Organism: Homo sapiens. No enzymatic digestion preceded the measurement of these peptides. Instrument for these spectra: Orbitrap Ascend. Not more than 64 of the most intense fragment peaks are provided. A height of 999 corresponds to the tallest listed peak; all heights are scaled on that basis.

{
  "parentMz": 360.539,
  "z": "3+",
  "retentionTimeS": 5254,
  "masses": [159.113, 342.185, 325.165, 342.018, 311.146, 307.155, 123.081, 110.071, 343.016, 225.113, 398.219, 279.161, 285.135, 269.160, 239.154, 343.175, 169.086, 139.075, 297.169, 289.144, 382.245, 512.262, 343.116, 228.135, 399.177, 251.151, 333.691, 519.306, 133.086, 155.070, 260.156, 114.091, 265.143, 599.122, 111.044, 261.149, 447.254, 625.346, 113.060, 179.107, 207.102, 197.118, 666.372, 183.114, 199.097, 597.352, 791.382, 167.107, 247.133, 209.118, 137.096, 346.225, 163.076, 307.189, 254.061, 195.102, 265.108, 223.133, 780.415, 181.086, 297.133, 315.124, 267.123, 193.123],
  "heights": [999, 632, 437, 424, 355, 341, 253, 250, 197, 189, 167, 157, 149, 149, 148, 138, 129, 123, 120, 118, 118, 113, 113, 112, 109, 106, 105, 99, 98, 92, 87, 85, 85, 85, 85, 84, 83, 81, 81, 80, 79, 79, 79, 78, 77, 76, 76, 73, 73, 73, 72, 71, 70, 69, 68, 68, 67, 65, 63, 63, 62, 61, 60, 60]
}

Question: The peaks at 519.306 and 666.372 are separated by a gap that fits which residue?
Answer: With a residue mass of 147.068, phenylalanine (F) matches the gap of 147.066.

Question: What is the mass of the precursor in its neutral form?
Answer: 1078.595 Da, the result of (m/z minus 1.00728) times 3.

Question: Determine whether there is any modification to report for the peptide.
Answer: None.

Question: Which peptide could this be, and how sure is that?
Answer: SVLNFHLLH 99%

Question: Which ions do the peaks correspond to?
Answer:
110.071	H immonium
159.113	a2
251.151	y2-H2O
260.156	y4++
269.160	y2
333.691	y5++
382.245	y3
398.219	internal-FHL
399.177	internal-NFH
447.254	y7++
512.262	internal-LNFH
519.306	y4
666.372	y5
780.415	y6

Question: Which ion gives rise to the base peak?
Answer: The identity of the m/z 159.113 peak is a2: the first 2 residues (SV), charge 1+, minus CO.

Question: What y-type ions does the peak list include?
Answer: y2, y3, y4, y5, y6 and y7.